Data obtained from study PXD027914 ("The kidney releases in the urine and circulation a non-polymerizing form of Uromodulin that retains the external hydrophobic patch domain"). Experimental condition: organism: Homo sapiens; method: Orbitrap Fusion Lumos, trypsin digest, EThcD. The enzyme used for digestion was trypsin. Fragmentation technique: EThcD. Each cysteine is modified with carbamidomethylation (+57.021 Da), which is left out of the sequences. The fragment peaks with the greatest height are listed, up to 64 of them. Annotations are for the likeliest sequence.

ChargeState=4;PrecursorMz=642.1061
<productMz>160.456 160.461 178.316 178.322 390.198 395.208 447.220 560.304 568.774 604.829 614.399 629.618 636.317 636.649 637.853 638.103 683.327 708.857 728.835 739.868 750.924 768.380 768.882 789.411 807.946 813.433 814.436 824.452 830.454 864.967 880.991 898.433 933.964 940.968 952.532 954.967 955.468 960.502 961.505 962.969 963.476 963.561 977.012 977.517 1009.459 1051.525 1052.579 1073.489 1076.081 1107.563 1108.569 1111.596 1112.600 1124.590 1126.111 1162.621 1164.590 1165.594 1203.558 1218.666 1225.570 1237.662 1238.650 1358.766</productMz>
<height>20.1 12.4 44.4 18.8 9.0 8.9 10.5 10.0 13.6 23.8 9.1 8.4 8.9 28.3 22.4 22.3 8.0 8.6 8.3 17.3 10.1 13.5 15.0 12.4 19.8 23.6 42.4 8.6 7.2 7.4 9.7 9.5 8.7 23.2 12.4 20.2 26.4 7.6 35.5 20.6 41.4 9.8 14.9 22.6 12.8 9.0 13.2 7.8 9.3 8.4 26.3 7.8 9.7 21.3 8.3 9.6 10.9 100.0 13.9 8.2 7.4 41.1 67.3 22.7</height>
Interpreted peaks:
614.399	z6
952.532	z9
604.829	z12++
824.452	z16++
880.991	z17++
1052.579	z20++
1126.111	z21++
789.411	b7
1358.766	c12
750.924	c14++
807.946	c15++
864.967	c16++
977.012	c18++
1076.081	c20++
1111.596	c21++
1218.666	c23++
637.853	parent-NH3++++
638.103	parent-NH3++++ iso1
977.517	c18++ iso1
Ranked matches:
* QLGFTIELVPDKAANNSHVVATLK (99%)
Modified residues: none
Calculated mass: 2564.3962 Da
Precursor mass error: -0.4 ppm
Explained intensity: 23%
Stretches of unproven order: Q1-G3, T5-E7, V9-K12, S17-H18, T22-L23